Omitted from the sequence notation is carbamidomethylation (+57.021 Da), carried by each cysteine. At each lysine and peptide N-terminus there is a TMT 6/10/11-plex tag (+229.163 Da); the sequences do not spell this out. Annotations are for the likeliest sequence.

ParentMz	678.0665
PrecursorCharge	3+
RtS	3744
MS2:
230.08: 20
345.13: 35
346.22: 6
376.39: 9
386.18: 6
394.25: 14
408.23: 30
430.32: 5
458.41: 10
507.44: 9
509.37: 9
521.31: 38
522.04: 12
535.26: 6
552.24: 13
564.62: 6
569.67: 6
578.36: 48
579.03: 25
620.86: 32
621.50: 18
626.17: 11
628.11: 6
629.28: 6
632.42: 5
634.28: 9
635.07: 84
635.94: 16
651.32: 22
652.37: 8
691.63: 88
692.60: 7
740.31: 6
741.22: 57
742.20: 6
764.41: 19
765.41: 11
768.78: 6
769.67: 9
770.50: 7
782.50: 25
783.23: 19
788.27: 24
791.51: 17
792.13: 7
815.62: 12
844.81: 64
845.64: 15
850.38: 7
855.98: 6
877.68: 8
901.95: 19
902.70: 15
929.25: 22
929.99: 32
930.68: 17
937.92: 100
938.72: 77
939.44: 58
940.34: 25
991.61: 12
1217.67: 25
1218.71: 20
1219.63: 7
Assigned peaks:
ion	m/z
y4	552.24
y5 +V	651.32
y6 +L	764.41
y7 +L	877.68
y8 +N	991.61
y10 +PE	1217.67
y11^2 +K	788.27
y12^2 +I	844.81
b1 +D	345.13
b2 +I	458.41
b3 +K	815.62
b3^2	408.23
b5^2 +PE	521.31
b6^2 +N	578.36
b7^2 +L	635.07
b8^2 +L	691.63
b9^2 +V	741.22
b10^2 +T	791.51
b12^2 +FE	929.99
y4-17	535.26
y5-17	634.28
b10-18^2	782.50
b11-18^2	855.98
y5+i	652.37
y6+i	765.41
y10+i	1218.71
Top hit: DIKPENLLVTFER
Assignment confidence: firm, 99%
Elemental formula: C87[13C]8H156N20[15N]2O26; Share of listed intensity explained: 53%; Bond coverage: 10 of 12; From protein: Protein kinase domain-containing protein (PECAL_2P14940, A0A8J2SAY2); Location: 167-179; Organism: Pelagomonas calceolata; Observed mass: 2031.178 Da; Stretches of unproven order: P4-E5, F11-E12

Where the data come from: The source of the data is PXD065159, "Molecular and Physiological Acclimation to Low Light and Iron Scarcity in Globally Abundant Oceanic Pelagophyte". In terms of species, the sample is from Pelagomonas calceolata. Recorded for this sample: strain: CCMP1756; material: cells; medium: Aquil synthetic seawater; mixed conditions: iron replete, deplete and resupply at high and low light, day and night, plus pooled reference; fraction: 3. Proteolysis: trypsin. MS/MS on LTQ Orbitrap Velos, fragmentation by CID. Fragment masses are of low resolution, good to about 0.5 m/z.